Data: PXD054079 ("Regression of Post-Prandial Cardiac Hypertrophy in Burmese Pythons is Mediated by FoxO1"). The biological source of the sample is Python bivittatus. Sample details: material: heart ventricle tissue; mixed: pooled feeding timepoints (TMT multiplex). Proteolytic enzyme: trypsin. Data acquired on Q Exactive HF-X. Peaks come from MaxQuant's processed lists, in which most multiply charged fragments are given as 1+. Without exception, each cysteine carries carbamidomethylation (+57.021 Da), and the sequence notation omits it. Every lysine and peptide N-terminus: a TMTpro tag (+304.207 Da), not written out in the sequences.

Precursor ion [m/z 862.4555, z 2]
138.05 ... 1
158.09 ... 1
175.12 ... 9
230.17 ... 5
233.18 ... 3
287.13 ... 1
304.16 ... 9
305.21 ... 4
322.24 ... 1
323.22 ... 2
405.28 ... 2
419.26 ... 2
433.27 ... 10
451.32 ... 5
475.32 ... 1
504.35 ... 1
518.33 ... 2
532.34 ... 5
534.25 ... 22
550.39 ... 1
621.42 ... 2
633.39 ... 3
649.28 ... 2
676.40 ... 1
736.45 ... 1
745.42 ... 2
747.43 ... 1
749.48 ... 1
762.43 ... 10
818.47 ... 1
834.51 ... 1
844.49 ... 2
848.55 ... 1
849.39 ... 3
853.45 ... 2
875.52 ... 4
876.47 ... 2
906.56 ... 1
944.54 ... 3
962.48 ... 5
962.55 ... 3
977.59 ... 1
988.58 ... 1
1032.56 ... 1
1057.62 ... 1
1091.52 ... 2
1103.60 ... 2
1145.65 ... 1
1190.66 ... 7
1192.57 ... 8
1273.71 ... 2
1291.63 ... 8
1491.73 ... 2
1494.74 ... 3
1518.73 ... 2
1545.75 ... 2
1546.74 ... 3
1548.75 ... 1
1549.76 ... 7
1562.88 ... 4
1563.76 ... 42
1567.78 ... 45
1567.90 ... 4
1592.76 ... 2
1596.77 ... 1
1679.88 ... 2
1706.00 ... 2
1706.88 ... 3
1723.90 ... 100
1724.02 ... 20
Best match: QVTELSIDTEER
Certainty: 0.99
Chemical formula: C66[13C]7H123N17[15N]2O28; Theoretical neutral mass: 1722.8960 Da; Explained intensity: 54%; Protein's organism: Python bivittatus; Neutral mass: 1722.896 Da; Order not shown by the fragments: T9-E10
Matched peaks:
m/z 1723.90: precursor
m/z 534.25: y4
m/z 433.27: b1
m/z 762.43: b4
m/z 304.16: y2
m/z 175.12: y1
m/z 1291.63: y11
m/z 1192.57: y10
m/z 1190.66: b8
m/z 532.34: b2
m/z 962.48: y8
m/z 305.21: whole tag
m/z 875.52: b5
m/z 944.54: b6-H2O
m/z 962.55: b6
m/z 849.39: y7
m/z 633.39: b3
m/z 405.28: a1
m/z 649.28: y5
m/z 853.45: precursor-H2O^2
m/z 1091.52: y9
m/z 504.35: a2
m/z 1057.62: b7-H2O
m/z 287.13: y2-NH3
m/z 158.09: y1-NH3